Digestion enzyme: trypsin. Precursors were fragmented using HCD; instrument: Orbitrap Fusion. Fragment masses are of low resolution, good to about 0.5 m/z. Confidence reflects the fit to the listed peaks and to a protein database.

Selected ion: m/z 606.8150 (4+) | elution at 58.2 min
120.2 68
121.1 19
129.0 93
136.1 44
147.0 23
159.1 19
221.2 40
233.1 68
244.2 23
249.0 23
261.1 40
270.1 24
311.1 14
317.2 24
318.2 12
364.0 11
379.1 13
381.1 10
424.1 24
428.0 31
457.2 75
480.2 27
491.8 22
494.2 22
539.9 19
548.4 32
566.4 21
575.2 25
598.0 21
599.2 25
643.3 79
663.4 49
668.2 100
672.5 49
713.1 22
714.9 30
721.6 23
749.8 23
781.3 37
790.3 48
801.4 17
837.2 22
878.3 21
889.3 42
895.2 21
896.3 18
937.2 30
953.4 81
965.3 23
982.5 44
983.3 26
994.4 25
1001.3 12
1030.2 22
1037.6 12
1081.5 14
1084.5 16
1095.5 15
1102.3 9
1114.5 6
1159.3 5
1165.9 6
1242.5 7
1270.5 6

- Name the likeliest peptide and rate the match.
  LKPHEFQGGTFTVSNLGMYGIK 0.99

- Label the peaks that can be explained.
  668.2: y(6)
129.0: y(1)-H2O
663.4: b(12)-H2O++
672.5: b(12)++
136.1: Y immonium
982.5: y(9)
781.3: y(7)
548.4: b(10)++
480.2: y(4)
983.3: y(9) M+1
994.4: b(9)
317.2: y(3)
147.0: y(1)
837.2: y(16)++
491.8: y(9)++
895.2: y(8)
878.3: y(8)-NH3
159.1: y(3)++
1095.5: b(10)
1081.5: y(10)
311.1: a(3)
1242.5: b(11)

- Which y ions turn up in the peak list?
  y1, y3, y4, y6, y7, y8, y9, y10 and y16.

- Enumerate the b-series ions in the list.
  b9, b10, b11 and b12.

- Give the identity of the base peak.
  The peak at m/z 668.2 belongs to y(6), i.e. the last 6 residues (GMYGIK), charge 1+.